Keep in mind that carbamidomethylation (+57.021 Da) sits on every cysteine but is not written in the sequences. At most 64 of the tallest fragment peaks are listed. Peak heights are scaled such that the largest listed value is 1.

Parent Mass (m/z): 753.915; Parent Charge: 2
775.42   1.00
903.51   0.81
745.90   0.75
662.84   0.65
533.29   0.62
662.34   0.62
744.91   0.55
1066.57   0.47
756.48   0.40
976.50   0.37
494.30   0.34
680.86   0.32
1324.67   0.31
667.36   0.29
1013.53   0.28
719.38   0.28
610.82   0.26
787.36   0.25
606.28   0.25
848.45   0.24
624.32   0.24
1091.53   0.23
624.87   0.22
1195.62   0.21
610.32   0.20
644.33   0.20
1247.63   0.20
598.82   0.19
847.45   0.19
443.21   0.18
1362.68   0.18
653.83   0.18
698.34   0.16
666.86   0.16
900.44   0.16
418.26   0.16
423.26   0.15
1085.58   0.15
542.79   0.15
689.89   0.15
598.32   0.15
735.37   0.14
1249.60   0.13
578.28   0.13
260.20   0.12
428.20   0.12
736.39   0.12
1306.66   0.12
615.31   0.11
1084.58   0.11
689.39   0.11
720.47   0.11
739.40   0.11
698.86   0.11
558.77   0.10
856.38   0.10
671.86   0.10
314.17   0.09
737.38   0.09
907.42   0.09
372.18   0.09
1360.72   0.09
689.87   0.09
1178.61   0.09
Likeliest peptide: EEERKDLIAYLK (99%)
Matched intensity: 24%; Backbone bonds with an ion: 8 of 11; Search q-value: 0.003; Order not fixed by the main ion series: E3-D6
Peak identities:
775.42   1.00 = unknown
903.51   0.81 = unknown
745.90   0.75 = unknown
662.84   0.65 = unknown
533.29   0.62 = unknown
662.34   0.62 = unknown
744.91   0.55 = prec-18^2
1066.57   0.47 = unknown
756.48   0.40 = unknown
976.50   0.37 = unknown
494.30   0.34 = y4
680.86   0.32 = b11^2
1324.67   0.31 = unknown
667.36   0.29 = unknown
1013.53   0.28 = b8
719.38   0.28 = unknown
610.82   0.26 = unknown
787.36   0.25 = b6
606.28   0.25 = unknown
848.45   0.24 = unknown
624.32   0.24 = b10^2
1091.53   0.23 = unknown
624.87   0.22 = y10^2
1195.62   0.21 = unknown
610.32   0.20 = unknown
644.33   0.20 = unknown
1247.63   0.20 = b10
598.82   0.19 = unknown
847.45   0.19 = unknown
443.21   0.18 = unknown
1362.68   0.18 = unknown
653.83   0.18 = unknown
698.34   0.16 = unknown
666.86   0.16 = unknown
900.44   0.16 = b7
418.26   0.16 = unknown
423.26   0.15 = y3
1085.58   0.15 = unknown
542.79   0.15 = b9^2
689.89   0.15 = y11^2 isotope
598.32   0.15 = unknown
735.37   0.14 = unknown
1249.60   0.13 = unknown
578.28   0.13 = unknown
260.20   0.12 = y2
428.20   0.12 = unknown
736.39   0.12 = unknown
1306.66   0.12 = unknown
615.31   0.11 = b10-18^2
1084.58   0.11 = unknown
689.39   0.11 = y11^2
720.47   0.11 = y6
739.40   0.11 = unknown
698.86   0.11 = unknown
558.77   0.10 = unknown
856.38   0.10 = unknown
671.86   0.10 = b11-18^2
314.17   0.09 = unknown
737.38   0.09 = unknown
907.42   0.09 = unknown
372.18   0.09 = unknown
1360.72   0.09 = b11
689.87   0.09 = unknown
1178.61   0.09 = unknown

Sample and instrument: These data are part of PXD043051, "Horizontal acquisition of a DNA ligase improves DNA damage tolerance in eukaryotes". Organism of origin: Adineta vaga. Sample conditions: material: whole animal soluble protein extract. The peptides come from proteins digested with trypsin. Mass spectrometer used: timsTOF Pro.